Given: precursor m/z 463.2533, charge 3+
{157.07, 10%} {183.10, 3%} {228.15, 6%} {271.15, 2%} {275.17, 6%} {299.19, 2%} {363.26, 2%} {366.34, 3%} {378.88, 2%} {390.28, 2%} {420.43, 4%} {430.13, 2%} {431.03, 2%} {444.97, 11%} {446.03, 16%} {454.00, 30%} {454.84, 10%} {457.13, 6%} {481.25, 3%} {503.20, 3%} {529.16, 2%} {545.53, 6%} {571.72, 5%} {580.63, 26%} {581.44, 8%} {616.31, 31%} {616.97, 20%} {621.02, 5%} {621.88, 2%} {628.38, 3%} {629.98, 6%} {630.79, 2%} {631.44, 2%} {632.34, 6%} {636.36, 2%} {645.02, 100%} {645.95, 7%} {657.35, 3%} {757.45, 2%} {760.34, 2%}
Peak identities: 275.17 y2 | 760.34 y6 | 545.53 y9 2+ | 580.63 y10 2+ | 616.31 y11 2+ | 645.02 y12 2+ | 157.07 b2 | 228.15 b3 | 299.19 b4 | 529.16 b6 | 628.38 b7 | 757.45 b8
Best match: VGAATEVELNEKK (0.99)
Molecular formula: C59H102N16O22
Intensity explained: 53%
Cleavages seen: 8 of 12
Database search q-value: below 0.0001
Residues the ladder does not order: T5-E6, L9-E11

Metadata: The sample under study is from Cutibacterium granulosum DSM 20700. The sample was digested using trypsin. Acquisition: CID on Orbitrap Fusion Lumos. The fragment scans are low resolution (about ±0.5 m/z).